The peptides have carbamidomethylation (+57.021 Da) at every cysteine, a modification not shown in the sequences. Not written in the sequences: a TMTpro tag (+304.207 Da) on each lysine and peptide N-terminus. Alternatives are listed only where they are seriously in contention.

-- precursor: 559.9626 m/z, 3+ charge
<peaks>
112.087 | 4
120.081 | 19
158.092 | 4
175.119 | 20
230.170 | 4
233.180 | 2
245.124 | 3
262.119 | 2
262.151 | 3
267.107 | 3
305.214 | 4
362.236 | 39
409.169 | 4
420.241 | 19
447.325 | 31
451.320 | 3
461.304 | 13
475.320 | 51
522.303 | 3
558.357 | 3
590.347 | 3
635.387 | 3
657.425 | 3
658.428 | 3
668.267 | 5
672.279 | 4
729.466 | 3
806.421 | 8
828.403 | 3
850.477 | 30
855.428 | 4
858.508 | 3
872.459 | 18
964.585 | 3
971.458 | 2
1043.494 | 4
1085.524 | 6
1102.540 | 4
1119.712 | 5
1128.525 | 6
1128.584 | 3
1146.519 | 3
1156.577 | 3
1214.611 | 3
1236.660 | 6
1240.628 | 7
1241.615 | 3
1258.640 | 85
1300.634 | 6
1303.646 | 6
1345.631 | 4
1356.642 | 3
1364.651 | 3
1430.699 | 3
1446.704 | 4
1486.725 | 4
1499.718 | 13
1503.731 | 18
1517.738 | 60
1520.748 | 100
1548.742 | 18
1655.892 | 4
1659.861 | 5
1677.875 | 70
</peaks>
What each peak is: 175.119 -> y1+; 262.151 -> y2+; 522.303 -> y4+; 635.387 -> y5+; 850.477 -> y7+; 1258.640 -> y11+; 420.241 -> b1+; 590.347 -> b3+; 828.403 -> b5+; 1043.494 -> b7+; 1156.577 -> b8+; 1303.646 -> b9+; 158.092 -> y1-NH3+; 245.124 -> y2-NH3+; 1128.525 -> y10-NH3+; 1240.628 -> y11-H2O+; 1241.615 -> y11-NH3+; 1486.725 -> b11-NH3+; 1128.584 -> a8+; 1677.875 -> prec+; 409.169 -> LGTD[+21.9819] internal; 112.087 -> immonium R-NH3; 120.081 -> immonium F; 305.214 -> tag ion
Top candidate: DLGTDSQIFISR, carrying a sodium ion in place of a proton (+21.982 Da) at an undetermined site [90%]
From protein: Rab GDP dissociation inhibitor beta (Gdi2, P50399)
Protein positions: 391-402
Protein's organism: Rattus norvegicus

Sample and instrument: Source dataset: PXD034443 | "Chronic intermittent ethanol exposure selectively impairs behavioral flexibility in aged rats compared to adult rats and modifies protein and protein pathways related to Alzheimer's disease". Biological source: Rattus norvegicus. Experimental condition: material: hippocampus; time: aged (70 weeks old at start); tmt mix: ethanol gavage and water gavage rats; fraction: 22. The protease here was trypsin. Acquisition instrument: Q Exactive HF.